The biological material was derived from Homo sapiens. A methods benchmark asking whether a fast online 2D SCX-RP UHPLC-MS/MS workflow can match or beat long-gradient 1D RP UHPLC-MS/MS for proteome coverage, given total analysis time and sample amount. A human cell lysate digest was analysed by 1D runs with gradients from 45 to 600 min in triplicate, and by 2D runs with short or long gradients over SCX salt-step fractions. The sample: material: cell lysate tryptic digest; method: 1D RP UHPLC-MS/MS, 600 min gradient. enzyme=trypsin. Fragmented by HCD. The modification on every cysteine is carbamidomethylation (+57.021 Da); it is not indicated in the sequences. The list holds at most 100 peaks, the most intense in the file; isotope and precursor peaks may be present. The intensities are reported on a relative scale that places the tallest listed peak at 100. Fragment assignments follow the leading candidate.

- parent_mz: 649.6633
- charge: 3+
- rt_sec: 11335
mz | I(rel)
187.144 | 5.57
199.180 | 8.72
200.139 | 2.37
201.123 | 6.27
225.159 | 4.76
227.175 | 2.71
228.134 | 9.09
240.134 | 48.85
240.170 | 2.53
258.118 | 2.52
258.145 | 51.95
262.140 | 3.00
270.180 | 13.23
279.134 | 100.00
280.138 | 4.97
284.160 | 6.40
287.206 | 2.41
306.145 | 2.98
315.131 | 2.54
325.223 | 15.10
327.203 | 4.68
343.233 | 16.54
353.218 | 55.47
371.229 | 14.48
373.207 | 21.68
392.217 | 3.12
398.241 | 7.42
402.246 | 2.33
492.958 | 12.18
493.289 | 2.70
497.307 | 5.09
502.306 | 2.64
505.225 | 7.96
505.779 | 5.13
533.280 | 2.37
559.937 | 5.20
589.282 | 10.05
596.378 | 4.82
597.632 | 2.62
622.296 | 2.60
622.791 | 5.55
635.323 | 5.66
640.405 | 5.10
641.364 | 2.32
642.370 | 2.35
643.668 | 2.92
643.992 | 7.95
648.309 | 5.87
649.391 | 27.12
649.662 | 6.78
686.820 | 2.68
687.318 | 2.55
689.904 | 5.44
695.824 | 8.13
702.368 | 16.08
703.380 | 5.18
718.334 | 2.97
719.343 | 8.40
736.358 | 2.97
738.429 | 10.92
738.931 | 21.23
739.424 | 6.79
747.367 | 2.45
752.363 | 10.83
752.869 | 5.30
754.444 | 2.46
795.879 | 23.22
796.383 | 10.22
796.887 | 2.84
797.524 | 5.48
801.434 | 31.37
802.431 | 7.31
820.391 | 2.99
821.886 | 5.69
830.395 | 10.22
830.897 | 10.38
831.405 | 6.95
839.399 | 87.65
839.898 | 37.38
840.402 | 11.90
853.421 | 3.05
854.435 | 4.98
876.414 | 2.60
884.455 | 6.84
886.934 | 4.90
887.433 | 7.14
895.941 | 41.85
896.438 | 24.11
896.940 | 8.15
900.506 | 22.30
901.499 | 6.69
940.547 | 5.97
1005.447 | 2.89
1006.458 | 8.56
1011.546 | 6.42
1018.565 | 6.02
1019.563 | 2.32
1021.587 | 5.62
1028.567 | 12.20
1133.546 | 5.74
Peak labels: 262.140 y2 +DK, 505.225 y5 +GGE, 747.367 y7 +NK, 876.414 y8 +E, 1005.447 y9 +E, 1133.546 y10 +K, 695.824 y12²⁺ +EQ, 752.363 y13²⁺ +I, 795.879 y14²⁺ +S, 839.399 y15²⁺ +S, 559.937 y15³⁺, 895.941 y16²⁺ +I, 597.632 y16³⁺, 270.180 b2 +(+43.01)-II, 622.296 y11-H2O²⁺, 622.791 y11-NH3²⁺, 686.820 y12-H2O²⁺, 830.395 y15-H2O²⁺, 886.934 y16-H2O²⁺, 887.433 y16-NH3²⁺, 643.992 p-NH3³⁺, 649.662 p³⁺, 687.318 y12-H2O²⁺ M+1, 752.869 y13²⁺ M+1, 796.383 y14²⁺ M+1, 796.887 y14²⁺ M+2, 830.897 y15-H2O²⁺ M+1, 831.405 y15-H2O²⁺ M+2, 839.898 y15²⁺ M+1, 840.402 y15²⁺ M+2, 896.438 y16²⁺ M+1, 896.940 y16²⁺ M+2
Match: (+43.01)-IISSIEQKEENKGGEDK
Confidence: 0.99
Elemental formula: C80H135N23O33 | Calculated mass: 1945.9593 Da | Backbone bonds with an ion: 11 of 16 | Species: Homo sapiens | Measured neutral mass: 1945.968 Da